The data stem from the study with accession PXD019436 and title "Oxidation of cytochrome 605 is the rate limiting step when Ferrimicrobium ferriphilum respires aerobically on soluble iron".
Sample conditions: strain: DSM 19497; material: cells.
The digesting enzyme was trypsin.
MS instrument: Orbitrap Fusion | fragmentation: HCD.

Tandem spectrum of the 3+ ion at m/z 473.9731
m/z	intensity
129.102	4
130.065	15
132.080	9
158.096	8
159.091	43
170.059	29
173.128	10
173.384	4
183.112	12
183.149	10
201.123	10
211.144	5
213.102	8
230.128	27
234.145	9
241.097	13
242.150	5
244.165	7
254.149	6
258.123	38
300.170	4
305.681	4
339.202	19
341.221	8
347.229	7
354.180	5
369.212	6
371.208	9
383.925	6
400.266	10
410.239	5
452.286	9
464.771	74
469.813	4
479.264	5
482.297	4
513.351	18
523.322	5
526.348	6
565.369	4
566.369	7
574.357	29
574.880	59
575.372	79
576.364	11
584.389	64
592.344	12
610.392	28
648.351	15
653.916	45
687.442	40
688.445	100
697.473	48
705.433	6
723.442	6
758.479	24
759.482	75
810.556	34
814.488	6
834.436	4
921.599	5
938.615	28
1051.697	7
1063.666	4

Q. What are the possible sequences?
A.
  ISAPIQLIAIRPK - almost certain

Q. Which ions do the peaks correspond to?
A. y1-H2O (129.102); a2 (173.128); b2-H2O (183.112); b2 (201.123); y2 (244.165); b3-H2O (254.149); internal-PIQ (339.202); a4 (341.221); b4 (369.212); y3 (400.266); internal-APIQ (410.239); internal-PIQL (452.286); y8(2+) (469.813); b5 (482.297); y4 (513.351); y9(2+) (526.348); internal-PIQLI (565.369); y10-NH3(2+) (566.369); y10(2+) (574.880); y5 (584.389); b6-H2O (592.344); y11(2+) (610.392); y12(2+) (653.916); y6 (697.473); b7-H2O (705.433); b7 (723.442); y7 (810.556); y8-NH3 (921.599); y8 (938.615); y9 (1051.697)
Another precursor seems to contribute: WALVGALSK (2+), giving y2 (234.145); b2 (258.123); y3 (347.229); b3 (371.208); y6 (574.357); y7 (687.442); y8 (758.479)